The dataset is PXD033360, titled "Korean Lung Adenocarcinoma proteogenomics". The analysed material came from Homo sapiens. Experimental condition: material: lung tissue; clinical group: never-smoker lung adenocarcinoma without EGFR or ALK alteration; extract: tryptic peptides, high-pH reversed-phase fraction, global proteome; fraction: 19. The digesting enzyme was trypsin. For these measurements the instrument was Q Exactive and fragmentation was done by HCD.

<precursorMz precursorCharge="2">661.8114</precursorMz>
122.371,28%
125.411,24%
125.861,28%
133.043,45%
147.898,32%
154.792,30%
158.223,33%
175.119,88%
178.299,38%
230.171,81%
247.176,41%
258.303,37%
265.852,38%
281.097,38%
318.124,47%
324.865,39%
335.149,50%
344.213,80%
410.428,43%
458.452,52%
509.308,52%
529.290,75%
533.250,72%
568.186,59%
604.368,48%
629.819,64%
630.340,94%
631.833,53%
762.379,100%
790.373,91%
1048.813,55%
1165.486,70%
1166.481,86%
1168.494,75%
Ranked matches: {"(tmt)-NANTC(cam)PTC(cam)R": "very high"}
Monoisotopic mass: 1321.6070 Da
Precursor mass error: +0.9 ppm
Matched intensity: 44%
Bonds covered: 6 of 8
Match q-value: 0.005
Species: Homo sapiens
Fragment ions: y1+ at 175.119, y2+ at 335.149, y4+ at 533.250, b1+ at 344.213, b3+ at 529.290, b4+ at 630.340, b5+ at 790.373, y2-NH3+ at 318.124, a5+ at 762.379, imm(C(cam)) at 133.043, intact tag at 230.171